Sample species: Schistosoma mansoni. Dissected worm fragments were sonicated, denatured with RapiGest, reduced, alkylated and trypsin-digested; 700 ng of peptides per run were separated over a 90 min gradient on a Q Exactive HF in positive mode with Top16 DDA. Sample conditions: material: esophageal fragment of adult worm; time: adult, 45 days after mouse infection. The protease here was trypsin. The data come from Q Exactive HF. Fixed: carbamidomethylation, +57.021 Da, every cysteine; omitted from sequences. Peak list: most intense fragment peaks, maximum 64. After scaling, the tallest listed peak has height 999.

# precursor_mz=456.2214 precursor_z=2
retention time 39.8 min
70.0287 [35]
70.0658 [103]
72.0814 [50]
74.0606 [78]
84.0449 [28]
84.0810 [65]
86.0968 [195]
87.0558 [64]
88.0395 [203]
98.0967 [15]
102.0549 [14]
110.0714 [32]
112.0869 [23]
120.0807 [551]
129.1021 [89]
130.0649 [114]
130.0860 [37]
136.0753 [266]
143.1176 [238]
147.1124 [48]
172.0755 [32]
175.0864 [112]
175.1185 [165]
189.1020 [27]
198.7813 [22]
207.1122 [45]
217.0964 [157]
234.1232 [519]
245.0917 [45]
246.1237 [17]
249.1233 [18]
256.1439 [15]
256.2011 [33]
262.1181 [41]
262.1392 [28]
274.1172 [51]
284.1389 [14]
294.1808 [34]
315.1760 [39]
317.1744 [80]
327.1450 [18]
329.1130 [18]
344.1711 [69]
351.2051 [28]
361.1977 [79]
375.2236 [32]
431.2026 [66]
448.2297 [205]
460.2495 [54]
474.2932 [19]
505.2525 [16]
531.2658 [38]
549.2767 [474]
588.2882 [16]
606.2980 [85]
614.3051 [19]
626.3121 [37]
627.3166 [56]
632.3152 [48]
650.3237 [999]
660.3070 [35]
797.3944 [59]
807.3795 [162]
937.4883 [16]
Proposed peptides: {"NFTTSWR": "firm, 99%"}
Explained intensity: 56%; Backbone bonds with an ion: 6 of 6; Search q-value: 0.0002; Order not fixed by the main ion series: none
Assignments:
T immonium: 74.0606
a1: 87.0558
R-NH3 immonium: 112.0869
F immonium: 120.0807
y1: 175.1185
a2: 234.1232
b2-NH3: 245.0917
internal SW-CO: 246.1237
internal FT: 249.1233
b2: 262.1181
internal SW: 274.1172
y2-NH3: 344.1711
y2: 361.1977
y3-NH3: 431.2026
y3: 448.2297
y4-H2O: 531.2658
y4: 549.2767
y5-H2O: 632.3152
y5: 650.3237
y6: 797.3944